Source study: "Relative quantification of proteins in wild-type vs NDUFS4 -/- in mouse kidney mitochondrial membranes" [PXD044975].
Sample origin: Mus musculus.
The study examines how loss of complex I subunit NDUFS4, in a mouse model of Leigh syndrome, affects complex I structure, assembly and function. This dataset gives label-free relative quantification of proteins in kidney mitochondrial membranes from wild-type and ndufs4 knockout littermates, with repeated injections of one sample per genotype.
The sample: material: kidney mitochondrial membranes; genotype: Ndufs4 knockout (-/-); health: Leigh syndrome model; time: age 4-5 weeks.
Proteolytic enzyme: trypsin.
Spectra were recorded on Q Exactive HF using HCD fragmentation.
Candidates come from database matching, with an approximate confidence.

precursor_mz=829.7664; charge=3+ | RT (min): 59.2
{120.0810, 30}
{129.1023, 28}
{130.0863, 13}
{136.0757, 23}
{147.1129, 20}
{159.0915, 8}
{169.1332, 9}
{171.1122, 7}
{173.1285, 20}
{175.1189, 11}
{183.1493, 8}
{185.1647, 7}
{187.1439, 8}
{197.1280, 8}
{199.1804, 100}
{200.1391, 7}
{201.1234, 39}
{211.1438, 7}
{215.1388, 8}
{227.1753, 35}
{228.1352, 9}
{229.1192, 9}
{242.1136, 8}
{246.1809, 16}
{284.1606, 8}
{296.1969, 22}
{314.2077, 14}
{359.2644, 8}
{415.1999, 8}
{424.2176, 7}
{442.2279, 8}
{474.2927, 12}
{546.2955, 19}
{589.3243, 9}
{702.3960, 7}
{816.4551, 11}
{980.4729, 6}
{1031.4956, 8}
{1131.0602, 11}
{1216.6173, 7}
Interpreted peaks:
y1 +K 147.1129
y2 +V 246.1809
y3 +L 359.2644
y4 +D 474.2927
y5 +D 589.3243
y6 +I 702.3960
y7 +N 816.4551
y11 1216.6173
y18(2+) 980.4729
y21(2+) +SLT 1131.0602
b2 +LI 227.1753
b3 +S 314.2077
y1-18 129.1023
y1-17 130.0863
b3-18 296.1969
a2 199.1804
int(IS-28) 173.1285
int(LT-28) 187.1439
int(LT-18) 197.1280
int(IN-28) 200.1391
int(IS) 201.1234
int(LT) 215.1388
int(IN) 228.1352
int(LD) 229.1192
Possible identities:
1. LISLTSALDDNKDGN[Deamidated]INIDDLVK [leaning]
2. LISLTSALDDNKDGNIN[Deamidated]IDDLVK [doubtful]
3. LISLTSALDDN[Deamidated]KDGNINIDDLVK [doubtful]
Observed mass: 2486.277 Da